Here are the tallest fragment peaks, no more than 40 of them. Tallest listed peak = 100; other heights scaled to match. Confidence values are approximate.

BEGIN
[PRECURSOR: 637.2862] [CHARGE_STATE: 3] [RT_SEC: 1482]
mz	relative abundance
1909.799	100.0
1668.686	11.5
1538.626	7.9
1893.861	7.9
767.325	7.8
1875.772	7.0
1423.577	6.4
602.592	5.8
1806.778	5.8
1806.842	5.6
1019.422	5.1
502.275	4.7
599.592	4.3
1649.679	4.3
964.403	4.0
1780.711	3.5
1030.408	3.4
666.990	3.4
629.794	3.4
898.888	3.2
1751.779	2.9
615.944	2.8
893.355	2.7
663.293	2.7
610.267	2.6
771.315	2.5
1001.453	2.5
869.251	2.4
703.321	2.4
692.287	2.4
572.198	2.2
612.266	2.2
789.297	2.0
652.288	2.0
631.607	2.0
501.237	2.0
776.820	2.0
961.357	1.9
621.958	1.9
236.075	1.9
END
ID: NKEDQYDHLDAADM(+15.99)TK (confidence 0.90)
Modifications: oxidation on M14
Precursor error: +10.9 ppm
Backbone bonds with an ion: 6 of 15
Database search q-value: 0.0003
Precursor neutral mass: 1908.837 Da
Matched peaks:
mz,ion
615.94,prec-CH4SO+++
631.61,prec-NH3+++
652.29,y6+
692.29,b12-NH3++
703.32,y7-CH4SO+
767.33,y7+
893.36,b7+
1030.41,b8+
1423.58,y12+
1538.63,y13+
1649.68,y14-H2O+
1909.80,prec+

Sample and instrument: Origin (species): Homo sapiens. Conditions of this sample: material: esophageal biopsy. Peptides were generated by digestion with trypsin. What were the spectra measured on? timsTOF Pro 2.